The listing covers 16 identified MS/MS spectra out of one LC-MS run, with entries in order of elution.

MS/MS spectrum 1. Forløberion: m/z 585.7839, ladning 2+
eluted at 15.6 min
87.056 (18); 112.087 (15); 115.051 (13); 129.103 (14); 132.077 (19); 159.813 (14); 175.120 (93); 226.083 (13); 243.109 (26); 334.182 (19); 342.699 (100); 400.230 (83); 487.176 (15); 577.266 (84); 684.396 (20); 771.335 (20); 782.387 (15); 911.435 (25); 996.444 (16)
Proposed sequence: NQEDQRPQR - 0.99
Interpreted peaks: 175.120 y1 | 400.230 y3 | 684.396 y5 | 342.699 y5^2 | 243.109 b2 | 487.176 b4 | 771.335 b6 | 996.444 b8 | 334.182 y5-NH3^2 | 782.387 y6-NH3 | 911.435 y7-NH3 | 226.083 b2-NH3 | 87.056 a1 | 577.266 p-NH3^2 | 112.087 Imm-R-NH3

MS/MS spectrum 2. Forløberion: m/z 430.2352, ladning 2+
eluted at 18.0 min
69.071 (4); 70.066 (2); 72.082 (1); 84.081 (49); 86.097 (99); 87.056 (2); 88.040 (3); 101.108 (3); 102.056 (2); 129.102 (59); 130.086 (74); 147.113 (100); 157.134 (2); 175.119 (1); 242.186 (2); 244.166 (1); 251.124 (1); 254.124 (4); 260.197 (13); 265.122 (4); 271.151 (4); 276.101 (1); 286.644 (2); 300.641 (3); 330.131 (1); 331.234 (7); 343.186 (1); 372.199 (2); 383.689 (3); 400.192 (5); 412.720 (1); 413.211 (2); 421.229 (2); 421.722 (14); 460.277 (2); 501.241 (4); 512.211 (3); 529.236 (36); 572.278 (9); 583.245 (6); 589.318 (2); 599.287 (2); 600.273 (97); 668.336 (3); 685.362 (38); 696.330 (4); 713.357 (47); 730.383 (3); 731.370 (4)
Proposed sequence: NREEAIK - 0.99
Interpreted peaks: 147.113 y1 | 260.197 y2 | 331.234 y3 | 460.277 y4 | 589.318 y5 | 271.151 b2 | 400.192 b3 | 529.236 b4 | 265.122 b4^2 | 600.273 b5 | 300.641 b5^2 | 713.357 b6 | 129.102 y1-H2O | 130.086 y1-NH3 | 242.186 y2-H2O | 254.124 b2-NH3 | 512.211 b4-NH3 | 583.245 b5-NH3 | 696.330 b6-NH3 | 87.056 a1 | 372.199 a3 | 501.241 a4 | 572.278 a5 | 685.362 a6 | 421.229 p-H2O^2 | 421.722 p-NH3^2 | 330.131 internal-EEA | 84.081 Imm-K-NH3 | 86.097 Imm-L/I | 101.108 Imm-K | 102.056 Imm-E

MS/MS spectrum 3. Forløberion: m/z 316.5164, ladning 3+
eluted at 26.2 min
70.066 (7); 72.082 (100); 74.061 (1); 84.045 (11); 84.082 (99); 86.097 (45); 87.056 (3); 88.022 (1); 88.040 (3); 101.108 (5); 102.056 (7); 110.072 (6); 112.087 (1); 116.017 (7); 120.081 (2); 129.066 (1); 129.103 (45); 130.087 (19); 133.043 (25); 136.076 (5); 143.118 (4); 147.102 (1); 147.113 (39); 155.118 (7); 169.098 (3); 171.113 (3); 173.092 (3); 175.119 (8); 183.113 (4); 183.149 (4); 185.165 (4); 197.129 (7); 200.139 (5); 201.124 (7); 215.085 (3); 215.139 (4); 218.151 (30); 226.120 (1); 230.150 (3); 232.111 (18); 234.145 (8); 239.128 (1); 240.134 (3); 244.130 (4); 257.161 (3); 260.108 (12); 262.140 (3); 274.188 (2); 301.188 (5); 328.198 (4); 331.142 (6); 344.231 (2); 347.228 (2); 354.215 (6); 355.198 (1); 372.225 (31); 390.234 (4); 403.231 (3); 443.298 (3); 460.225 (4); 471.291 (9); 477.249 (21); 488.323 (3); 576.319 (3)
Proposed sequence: KTAAVC[Carbamidomethyl]VAK - 0.99
Interpreted peaks: 147.113 y1 | 74.061 y1^2 | 218.151 y2 | 477.249 y4 | 239.128 y4^2 | 576.319 y5 | 240.134 y7^3 | 230.150 b2 | 301.188 b3 | 372.225 b4 | 471.291 b5 | 129.103 y1-H2O | 130.087 y1-NH3 | 200.139 y2-H2O | 201.124 y2-NH3 | 460.225 y4-NH3 | 354.215 b4-H2O | 355.198 b4-NH3 | 101.108 a1 | 344.231 a4 | 443.298 a5 | 143.118 internal-AV-CO | 171.113 internal-AV | 173.092 internal-TA | 226.120 internal-TAA-H2O | 232.111 internal-VC[Carbamidomethyl]-CO | 244.130 internal-TAA | 260.108 internal-VC[Carbamidomethyl] | 331.142 internal-AVC[Carbamidomethyl] | 72.082 Imm-V | 84.082 Imm-K-NH3 | 133.043 Imm-C(cam)

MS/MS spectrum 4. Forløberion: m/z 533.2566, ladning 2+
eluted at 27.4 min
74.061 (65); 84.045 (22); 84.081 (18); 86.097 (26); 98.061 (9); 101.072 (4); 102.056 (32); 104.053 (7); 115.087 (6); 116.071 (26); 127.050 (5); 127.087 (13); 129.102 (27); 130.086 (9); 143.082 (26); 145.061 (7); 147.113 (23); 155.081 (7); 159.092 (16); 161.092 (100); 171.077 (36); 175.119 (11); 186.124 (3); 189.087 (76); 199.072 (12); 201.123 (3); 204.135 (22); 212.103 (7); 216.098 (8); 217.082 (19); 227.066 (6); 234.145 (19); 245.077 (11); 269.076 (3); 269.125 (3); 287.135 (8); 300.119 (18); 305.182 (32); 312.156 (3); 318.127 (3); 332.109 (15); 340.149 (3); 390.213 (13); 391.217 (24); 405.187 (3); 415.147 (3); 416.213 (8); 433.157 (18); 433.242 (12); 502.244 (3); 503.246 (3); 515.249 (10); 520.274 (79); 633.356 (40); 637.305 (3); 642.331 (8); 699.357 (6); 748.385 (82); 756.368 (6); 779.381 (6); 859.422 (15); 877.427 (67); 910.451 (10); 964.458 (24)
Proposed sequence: TSEDISQASK - 0.99
Interpreted peaks: 147.113 y1 | 234.145 y2 | 305.182 y3 | 433.242 y4 | 520.274 y5 | 633.356 y6 | 748.385 y7 | 877.427 y8 | 964.458 y9 | 189.087 b2 | 318.127 b3 | 433.157 b4 | 129.102 y1-H2O | 130.086 y1-NH3 | 416.213 y4-NH3 | 503.246 y5-NH3 | 859.422 y8-H2O | 171.077 b2-H2O | 300.119 b3-H2O | 415.147 b4-H2O | 74.061 a1 | 161.092 a2 | 199.072 internal-SE-H2O | 201.123 internal-IS | 216.098 internal-SQ | 217.082 internal-SE | 227.066 internal-ED-H2O | 245.077 internal-ED | 269.125 internal-SQA-H2O | 287.135 internal-SQA | 332.109 internal-SED | 84.045 Imm-E-H2O | 84.081 Imm-K-NH3 | 86.097 Imm-L/I | 101.072 Imm-Q | 102.056 Imm-E

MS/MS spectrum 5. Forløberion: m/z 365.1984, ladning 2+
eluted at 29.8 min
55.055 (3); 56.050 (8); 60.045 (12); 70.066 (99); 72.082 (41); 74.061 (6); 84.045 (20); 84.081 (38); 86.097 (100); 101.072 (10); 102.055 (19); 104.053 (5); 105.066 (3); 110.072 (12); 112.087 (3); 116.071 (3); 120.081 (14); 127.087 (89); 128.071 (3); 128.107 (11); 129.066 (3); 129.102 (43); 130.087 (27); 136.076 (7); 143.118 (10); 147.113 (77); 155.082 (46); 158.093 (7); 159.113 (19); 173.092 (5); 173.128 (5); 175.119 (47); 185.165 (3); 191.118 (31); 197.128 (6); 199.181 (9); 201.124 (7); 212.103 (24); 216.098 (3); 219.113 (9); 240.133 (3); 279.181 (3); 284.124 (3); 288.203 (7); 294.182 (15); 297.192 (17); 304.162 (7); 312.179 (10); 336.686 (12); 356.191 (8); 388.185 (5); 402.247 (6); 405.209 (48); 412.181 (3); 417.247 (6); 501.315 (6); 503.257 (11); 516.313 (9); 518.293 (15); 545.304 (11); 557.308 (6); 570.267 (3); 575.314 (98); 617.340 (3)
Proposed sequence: GPGITER - 0.98
Interpreted peaks: 175.119 y1 | 304.162 y2 | 405.209 y3 | 518.293 y4 | 575.314 y5 | 336.686 y6^2 | 155.082 b2 | 212.103 b3 | 158.093 y1-NH3 | 388.185 y3-NH3 | 557.308 y5-H2O | 127.087 a2 | 356.191 p-H2O^2 | 70.066 Imm-P | 74.061 Imm-T | 84.045 Imm-E-H2O | 86.097 Imm-L/I | 102.055 Imm-E | 112.087 Imm-R-NH3

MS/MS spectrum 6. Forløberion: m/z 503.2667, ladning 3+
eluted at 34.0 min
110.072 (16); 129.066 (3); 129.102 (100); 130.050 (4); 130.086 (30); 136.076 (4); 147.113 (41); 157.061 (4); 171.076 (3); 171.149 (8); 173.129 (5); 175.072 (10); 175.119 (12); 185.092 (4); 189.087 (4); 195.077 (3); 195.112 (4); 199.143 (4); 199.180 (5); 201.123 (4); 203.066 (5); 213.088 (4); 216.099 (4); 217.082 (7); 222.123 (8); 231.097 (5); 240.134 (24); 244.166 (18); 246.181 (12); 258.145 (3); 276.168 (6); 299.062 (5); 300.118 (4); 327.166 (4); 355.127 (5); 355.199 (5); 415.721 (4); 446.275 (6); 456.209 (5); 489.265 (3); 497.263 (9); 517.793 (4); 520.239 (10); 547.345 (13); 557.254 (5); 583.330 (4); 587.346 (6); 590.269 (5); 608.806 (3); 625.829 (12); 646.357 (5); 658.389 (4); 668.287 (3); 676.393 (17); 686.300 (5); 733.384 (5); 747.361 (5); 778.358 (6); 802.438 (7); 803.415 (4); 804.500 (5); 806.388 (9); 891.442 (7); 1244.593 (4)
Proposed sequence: EKSETEKETSLVK - 0.99
Interpreted peaks: 147.113 y1 | 246.181 y2 | 547.345 y5 | 676.393 y6 | 517.793 y9^2 | 625.829 y11^2 | 258.145 b2 | 129.102 y1-H2O | 130.086 y1-NH3 | 240.134 b2-H2O | 327.166 b3-H2O | 456.209 b4-H2O | 557.254 b5-H2O | 686.300 b6-H2O | 1244.593 b11-H2O | 497.263 p-H2O^3

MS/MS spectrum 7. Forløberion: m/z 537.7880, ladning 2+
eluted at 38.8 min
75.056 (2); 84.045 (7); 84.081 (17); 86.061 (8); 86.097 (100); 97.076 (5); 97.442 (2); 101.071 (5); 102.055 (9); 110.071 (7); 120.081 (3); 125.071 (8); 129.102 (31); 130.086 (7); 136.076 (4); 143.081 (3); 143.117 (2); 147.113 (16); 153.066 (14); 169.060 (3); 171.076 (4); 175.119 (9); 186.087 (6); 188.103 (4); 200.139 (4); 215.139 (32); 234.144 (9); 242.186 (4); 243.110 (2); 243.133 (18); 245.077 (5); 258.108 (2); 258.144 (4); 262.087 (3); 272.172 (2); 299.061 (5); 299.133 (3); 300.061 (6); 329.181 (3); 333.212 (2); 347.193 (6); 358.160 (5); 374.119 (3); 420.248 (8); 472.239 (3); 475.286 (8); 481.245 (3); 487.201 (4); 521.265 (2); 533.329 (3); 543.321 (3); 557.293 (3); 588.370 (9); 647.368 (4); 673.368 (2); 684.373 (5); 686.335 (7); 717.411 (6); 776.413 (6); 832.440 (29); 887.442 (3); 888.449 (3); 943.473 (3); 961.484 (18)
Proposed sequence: IEDELKAEK - 0.99
Interpreted peaks: 147.113 y1 | 347.193 y3 | 475.286 y4 | 588.370 y5 | 717.411 y6 | 832.440 y7 | 961.484 y8 | 481.245 y8^2 | 243.133 b2 | 358.160 b3 | 487.201 b4 | 129.102 y1-H2O | 130.086 y1-NH3 | 258.144 y2-H2O | 329.181 y3-H2O | 943.473 y8-H2O | 472.239 y8-H2O^2 | 215.139 a2 | 200.139 internal-KA | 242.186 internal-LK | 245.077 internal-ED | 374.119 internal-EDE | 84.045 Imm-E-H2O | 84.081 Imm-K-NH3 | 86.097 Imm-L/I | 102.055 Imm-E

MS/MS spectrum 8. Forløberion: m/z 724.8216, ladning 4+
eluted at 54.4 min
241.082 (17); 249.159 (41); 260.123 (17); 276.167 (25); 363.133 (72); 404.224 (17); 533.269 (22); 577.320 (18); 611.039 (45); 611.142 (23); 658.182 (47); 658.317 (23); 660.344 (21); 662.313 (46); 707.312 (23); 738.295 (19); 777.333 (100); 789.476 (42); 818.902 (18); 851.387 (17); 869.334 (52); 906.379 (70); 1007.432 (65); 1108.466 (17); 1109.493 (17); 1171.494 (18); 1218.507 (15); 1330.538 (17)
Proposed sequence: KREDEEEEEGSIVNGSTTEDEEQTR - 0.90
Interpreted peaks: 276.167 y2 | 404.224 y3 | 533.269 y4 | 662.313 y5 | 777.333 y6 | 906.379 y7 | 1007.432 y8 | 1108.466 y9 | 658.317 b5 | 851.387 b15^2 | 707.312 b19^3

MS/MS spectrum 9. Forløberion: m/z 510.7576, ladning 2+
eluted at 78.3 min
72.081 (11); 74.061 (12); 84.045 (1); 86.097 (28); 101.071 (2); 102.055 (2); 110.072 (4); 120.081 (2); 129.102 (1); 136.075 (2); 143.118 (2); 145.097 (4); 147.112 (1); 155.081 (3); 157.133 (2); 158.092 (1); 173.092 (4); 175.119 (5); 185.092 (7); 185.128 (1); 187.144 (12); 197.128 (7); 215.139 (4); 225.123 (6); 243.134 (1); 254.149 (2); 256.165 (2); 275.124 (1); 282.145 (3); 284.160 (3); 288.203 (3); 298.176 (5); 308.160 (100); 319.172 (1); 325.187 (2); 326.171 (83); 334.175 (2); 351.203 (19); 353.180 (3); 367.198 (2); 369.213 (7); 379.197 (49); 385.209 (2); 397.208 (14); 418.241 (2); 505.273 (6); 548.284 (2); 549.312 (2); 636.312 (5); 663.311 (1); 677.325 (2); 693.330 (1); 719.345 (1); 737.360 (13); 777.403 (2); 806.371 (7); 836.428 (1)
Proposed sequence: [Acetyl]-AAVTMSVSGR - 0.90
Interpreted peaks: 175.119 y1 | 319.172 y3 | 418.241 y4 | 505.273 y5 | 636.312 y6 | 737.360 y7 | 836.428 y8 | 185.092 b2 | 284.160 b3 | 385.209 b4 | 158.092 y1-NH3 | 719.345 y7-H2O | 367.198 b4-H2O | 256.165 a3 | 72.081 Imm-V | 74.061 Imm-T

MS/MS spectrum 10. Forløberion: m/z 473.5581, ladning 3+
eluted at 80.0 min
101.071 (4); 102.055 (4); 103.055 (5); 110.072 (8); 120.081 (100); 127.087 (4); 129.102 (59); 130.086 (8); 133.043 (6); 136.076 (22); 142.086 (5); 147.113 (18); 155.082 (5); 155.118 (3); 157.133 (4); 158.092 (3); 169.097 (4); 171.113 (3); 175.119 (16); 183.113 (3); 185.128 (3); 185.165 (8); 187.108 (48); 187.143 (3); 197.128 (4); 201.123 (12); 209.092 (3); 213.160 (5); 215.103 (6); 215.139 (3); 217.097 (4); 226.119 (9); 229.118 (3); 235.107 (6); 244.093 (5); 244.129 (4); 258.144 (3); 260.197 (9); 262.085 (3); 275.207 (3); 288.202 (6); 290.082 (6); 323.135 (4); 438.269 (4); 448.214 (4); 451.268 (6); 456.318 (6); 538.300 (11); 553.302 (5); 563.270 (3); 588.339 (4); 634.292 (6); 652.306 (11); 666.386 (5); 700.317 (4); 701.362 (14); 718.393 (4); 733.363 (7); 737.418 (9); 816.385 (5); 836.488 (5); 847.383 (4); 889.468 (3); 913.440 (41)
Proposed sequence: FDDKPDYSYLR - 0.99
Interpreted peaks: 175.119 y1 | 288.202 y2 | 451.268 y3 | 538.300 y4 | 701.362 y5 | 816.385 y6 | 913.440 y7 | 158.092 y1-NH3 | 448.214 y7-H2O^2 | 235.107 a2 | 120.081 Imm-F | 136.076 Imm-Y

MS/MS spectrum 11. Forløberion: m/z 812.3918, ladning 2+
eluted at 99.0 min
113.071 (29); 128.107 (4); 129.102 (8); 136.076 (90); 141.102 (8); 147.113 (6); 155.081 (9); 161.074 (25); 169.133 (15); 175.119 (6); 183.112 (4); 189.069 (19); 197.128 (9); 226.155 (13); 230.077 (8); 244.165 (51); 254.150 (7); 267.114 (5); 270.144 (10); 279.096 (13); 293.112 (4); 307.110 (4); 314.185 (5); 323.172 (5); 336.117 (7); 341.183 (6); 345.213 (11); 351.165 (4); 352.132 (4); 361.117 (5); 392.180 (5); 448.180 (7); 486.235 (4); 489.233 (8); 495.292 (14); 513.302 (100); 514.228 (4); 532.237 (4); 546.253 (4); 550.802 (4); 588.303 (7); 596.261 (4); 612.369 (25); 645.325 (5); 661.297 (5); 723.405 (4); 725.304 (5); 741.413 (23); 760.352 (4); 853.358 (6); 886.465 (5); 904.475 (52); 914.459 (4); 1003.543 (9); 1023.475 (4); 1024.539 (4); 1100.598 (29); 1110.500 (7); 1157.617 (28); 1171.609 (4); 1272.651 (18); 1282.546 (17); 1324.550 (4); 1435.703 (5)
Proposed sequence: GMYDGPVYEVPATPK - 0.99
Interpreted peaks: 147.113 y1 | 244.165 y2 | 345.213 y3 | 513.302 y5 | 612.369 y6 | 741.413 y7 | 904.475 y8 | 1003.543 y9 | 1100.598 y10 | 550.802 y10^2 | 1157.617 y11 | 1272.651 y12 | 1435.703 y13 | 189.069 b2 | 352.132 b3 | 129.102 y1-H2O | 226.155 y2-H2O | 495.292 y5-H2O | 723.405 y7-H2O | 886.465 y8-H2O | 161.074 a2 | 155.081 internal-GP | 169.133 internal-PV-CO | 197.128 internal-PV | 254.150 internal-GPV | 270.144 internal-PAT | 279.096 internal-YD | 293.112 internal-YE | 336.117 internal-YDG | 392.180 internal-VYE | 489.233 internal-PVYE | 588.303 internal-PVYEV | 136.076 Imm-Y

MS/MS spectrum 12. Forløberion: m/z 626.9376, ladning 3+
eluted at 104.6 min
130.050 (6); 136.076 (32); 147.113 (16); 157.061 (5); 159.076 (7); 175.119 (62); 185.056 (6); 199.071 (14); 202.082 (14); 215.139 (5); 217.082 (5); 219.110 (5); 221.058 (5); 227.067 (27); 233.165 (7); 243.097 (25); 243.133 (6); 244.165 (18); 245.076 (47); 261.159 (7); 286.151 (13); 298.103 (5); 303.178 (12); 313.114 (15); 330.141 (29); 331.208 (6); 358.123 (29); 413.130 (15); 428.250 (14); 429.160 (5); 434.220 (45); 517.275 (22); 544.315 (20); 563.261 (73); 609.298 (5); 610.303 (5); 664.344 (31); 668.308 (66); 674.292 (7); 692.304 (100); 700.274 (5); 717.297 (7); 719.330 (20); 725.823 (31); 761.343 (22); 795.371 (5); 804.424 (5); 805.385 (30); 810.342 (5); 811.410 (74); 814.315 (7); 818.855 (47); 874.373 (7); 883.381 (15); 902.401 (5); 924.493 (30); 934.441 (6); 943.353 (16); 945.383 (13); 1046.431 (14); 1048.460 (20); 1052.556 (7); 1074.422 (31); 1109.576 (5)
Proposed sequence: [Acetyl]-AEDADMRNELEEMQR - 0.99
Interpreted peaks: 175.119 y1 | 303.178 y2 | 434.220 y3 | 563.261 y4 | 692.304 y5 | 805.385 y6 | 934.441 y7 | 1048.460 y8 | 668.308 y10^2 | 725.823 y11^2 | 761.343 y12^2 | 818.855 y13^2 | 883.381 y14^2 | 243.097 b2 | 358.123 b3 | 429.160 b4 | 945.383 b8 | 1074.422 b9 | 286.151 y2-NH3 | 674.292 y5-H2O | 717.297 y11-NH3^2 | 810.342 y13-NH3^2 | 874.373 y14-H2O^2 | 814.315 b7-NH3 | 215.139 internal-EL-CO | 217.082 internal-ED-CO | 227.067 internal-ED-H2O | 243.133 internal-EL | 245.076 internal-ED

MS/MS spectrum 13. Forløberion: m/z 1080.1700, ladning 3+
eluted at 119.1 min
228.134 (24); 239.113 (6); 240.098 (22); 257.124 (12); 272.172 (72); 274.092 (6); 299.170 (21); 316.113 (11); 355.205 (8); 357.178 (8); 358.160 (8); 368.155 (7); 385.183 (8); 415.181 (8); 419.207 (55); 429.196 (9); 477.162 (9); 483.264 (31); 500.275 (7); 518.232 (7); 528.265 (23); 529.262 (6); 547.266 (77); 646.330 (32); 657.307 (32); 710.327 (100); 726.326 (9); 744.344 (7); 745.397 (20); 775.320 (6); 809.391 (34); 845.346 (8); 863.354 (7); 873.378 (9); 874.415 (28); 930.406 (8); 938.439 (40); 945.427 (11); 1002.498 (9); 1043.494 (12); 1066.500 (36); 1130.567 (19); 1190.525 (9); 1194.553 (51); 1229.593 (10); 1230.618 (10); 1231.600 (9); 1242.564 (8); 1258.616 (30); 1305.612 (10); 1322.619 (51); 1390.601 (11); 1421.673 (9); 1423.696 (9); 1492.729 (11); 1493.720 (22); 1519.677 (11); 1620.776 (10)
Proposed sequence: VAEDLESEGLM[Oxidation]AEEVQAVQQQEVYGAM[Oxidation]PR - 0.99
Interpreted peaks: 272.172 y2 | 419.207 y3 | 547.266 y5 | 710.327 y6 | 809.391 y7 | 938.439 y8 | 1066.500 y9 | 1194.553 y10 | 1322.619 y11 | 1421.673 y12 | 1492.729 y13 | 1620.776 y14 | 415.181 b4 | 528.265 b5 | 657.307 b6 | 744.344 b7 | 873.378 b8 | 930.406 b9 | 1043.494 b10 | 1190.525 b11 | 1390.601 b13 | 483.264 y5-CH4SO | 646.330 y6-CH4SO | 745.397 y7-CH4SO | 1002.498 y9-CH4SO | 1258.616 y11-CH4SO | 726.326 b7-H2O | 500.275 a5 | 228.134 internal-VQ | 257.124 internal-QQ | 299.170 internal-VQA | 316.113 internal-AED | 357.178 internal-EVQ | 358.160 internal-EDL | 385.183 internal-QQQ | 429.196 internal-AEDL | 477.162 internal-M[Oxidation]AEE

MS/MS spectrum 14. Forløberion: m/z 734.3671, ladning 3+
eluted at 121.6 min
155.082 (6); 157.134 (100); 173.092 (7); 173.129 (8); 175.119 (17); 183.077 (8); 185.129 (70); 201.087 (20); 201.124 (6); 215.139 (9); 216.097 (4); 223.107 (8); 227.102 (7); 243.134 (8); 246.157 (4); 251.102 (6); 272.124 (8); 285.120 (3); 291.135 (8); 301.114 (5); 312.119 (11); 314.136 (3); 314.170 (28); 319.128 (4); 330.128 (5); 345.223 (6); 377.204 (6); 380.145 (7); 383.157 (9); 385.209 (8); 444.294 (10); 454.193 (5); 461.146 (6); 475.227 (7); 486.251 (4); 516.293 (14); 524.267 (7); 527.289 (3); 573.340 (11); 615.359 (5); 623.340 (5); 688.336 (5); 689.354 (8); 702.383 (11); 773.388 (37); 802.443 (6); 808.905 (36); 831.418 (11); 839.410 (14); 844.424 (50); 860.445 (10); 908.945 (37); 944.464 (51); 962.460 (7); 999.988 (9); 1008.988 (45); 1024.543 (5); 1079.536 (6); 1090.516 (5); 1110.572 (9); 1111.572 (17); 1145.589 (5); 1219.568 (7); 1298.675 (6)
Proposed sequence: ALEAEAAGLREQMEEEVVAR - 0.99
Interpreted peaks: 175.119 y1 | 246.157 y2 | 345.223 y3 | 444.294 y4 | 573.340 y5 | 702.383 y6 | 831.418 y7 | 962.460 y8 | 1090.516 y9 | 1219.568 y10 | 688.336 y11^2 | 773.388 y13^2 | 808.905 y14^2 | 844.424 y15^2 | 908.945 y16^2 | 944.464 y17^2 | 1008.988 y18^2 | 185.129 b2 | 314.170 b3 | 385.209 b4 | 1111.572 b11 | 999.988 y18-H2O^2 | 157.134 a2 | 173.092 internal-EA-CO | 183.077 internal-EA-H2O | 201.087 internal-EA | 215.139 internal-LE-CO | 243.134 internal-LE | 272.124 internal-AEA | 312.119 internal-EAE-H2O | 330.128 internal-EAE

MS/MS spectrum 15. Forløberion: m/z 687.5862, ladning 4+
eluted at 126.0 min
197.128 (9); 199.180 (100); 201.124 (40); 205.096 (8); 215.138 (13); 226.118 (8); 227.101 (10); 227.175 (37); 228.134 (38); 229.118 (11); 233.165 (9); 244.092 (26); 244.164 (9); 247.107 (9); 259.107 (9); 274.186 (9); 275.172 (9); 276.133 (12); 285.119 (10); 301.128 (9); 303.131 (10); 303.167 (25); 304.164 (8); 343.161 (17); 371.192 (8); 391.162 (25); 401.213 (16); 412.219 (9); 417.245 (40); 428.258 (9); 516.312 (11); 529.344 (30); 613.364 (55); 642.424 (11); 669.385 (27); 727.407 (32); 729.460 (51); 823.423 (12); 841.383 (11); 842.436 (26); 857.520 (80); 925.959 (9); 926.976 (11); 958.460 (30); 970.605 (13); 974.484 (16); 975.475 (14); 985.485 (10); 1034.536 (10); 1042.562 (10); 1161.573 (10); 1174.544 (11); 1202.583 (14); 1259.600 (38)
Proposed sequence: ILFQDYHSFVTHGC[Carbamidomethyl]TVDNPVLER - 0.90
Interpreted peaks: 304.164 y2 | 417.245 y3 | 516.312 y4 | 613.364 y5 | 727.407 y6 | 842.436 y7 | 1042.562 y9 | 1202.583 y10 | 1259.600 y11 | 227.175 b2 | 975.475 y17-H2O^2 | 199.180 a2 | 391.162 internal-FQD

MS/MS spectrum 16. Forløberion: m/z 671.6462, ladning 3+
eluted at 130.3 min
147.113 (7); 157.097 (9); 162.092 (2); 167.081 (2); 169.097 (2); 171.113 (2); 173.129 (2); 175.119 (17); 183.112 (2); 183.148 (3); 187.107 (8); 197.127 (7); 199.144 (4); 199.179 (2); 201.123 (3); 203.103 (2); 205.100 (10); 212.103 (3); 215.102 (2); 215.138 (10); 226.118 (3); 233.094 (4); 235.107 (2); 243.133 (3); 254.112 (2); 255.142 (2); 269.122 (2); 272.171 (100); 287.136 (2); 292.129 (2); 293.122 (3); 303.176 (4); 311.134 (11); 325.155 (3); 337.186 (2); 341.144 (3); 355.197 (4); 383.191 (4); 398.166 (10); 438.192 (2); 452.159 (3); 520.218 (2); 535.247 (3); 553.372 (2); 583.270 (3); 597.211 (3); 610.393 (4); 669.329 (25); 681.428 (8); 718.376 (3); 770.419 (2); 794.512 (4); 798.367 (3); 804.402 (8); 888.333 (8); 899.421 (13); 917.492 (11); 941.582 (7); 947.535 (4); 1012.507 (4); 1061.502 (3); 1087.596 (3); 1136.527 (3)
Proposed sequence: TMGFC[Carbamidomethyl]YQILTEPNADPR - 0.99
Interpreted peaks: 175.119 y1 | 272.171 y2 | 669.329 y6 | 798.367 y7 | 899.421 y8 | 1012.507 y9 | 233.094 b2 | 597.211 b5 | 888.333 b7 | 255.142 y2-NH3 | 205.100 a2 | 197.127 internal-LT-H2O | 212.103 internal-PN | 215.138 internal-LT | 292.129 internal-YQ | 341.144 internal-EPN | 398.166 internal-PNAD | 452.159 internal-C[Carbamidomethyl]YQ

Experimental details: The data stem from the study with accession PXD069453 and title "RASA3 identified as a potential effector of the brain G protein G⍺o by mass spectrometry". Origin (species): Mus musculus. Whole brain lysate pretreated with GDP or GTPγS; anti-Gαo or control IgG crosslinked-bead IP; short SDS-PAGE gel plug, in-gel trypsin digestion; nanoACQUITY UPLC C18, Q Exactive Plus DDA HCD. The sample: material: whole brain lysate immunoprecipitate; treatment: anti-Gαo IP, GTPγS; dose: 100 µM nucleotide; extract: gel plug in-gel tryptic digest. The proteins underwent trypsin digestion. Acquisition was done on Q Exactive Plus.